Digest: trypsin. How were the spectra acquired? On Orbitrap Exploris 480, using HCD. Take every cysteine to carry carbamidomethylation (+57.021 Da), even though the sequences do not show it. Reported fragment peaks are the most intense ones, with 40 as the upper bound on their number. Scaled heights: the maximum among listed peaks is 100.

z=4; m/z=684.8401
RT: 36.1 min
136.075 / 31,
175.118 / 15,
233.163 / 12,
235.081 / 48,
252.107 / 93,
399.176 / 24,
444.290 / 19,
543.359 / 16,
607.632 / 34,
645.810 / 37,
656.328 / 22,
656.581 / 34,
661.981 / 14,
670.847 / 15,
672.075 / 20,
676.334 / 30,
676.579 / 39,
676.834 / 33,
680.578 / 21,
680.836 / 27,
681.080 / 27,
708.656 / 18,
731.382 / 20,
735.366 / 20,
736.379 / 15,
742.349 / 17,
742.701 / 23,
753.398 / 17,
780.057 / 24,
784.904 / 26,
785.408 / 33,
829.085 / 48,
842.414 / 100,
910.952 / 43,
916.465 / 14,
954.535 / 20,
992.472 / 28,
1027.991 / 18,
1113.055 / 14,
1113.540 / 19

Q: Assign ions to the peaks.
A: y1 at 175.118; y4 at 444.290; y5 at 543.359; y9 at 954.535; y12++ at 670.847; y13++ at 735.366; y14++ at 784.904; y15++ at 842.414; y16++ at 910.952; y16+++ at 607.632; y17++ at 992.472; y17+++ at 661.981; y18++ at 1027.991; y20++ at 1113.055; y21+++ at 780.057; y22+++ at 829.085; y23++++ at 656.328; b2 at 252.107; b3 at 399.176; b7 at 753.398; b8 at 916.465; b2-NH3 at 235.081; b7-NH3 at 736.379; prec-NH3++++ at 680.578; Y immonium at 136.075; y23++++ iso1 at 656.581; prec-NH3++++ iso1 at 680.836; prec-NH3++++ iso2 at 681.080; y14++ iso1 at 785.408

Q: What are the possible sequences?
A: NHFLGIAYHDVEDRDPDQAVVAVR
Confidence in the match: 0.99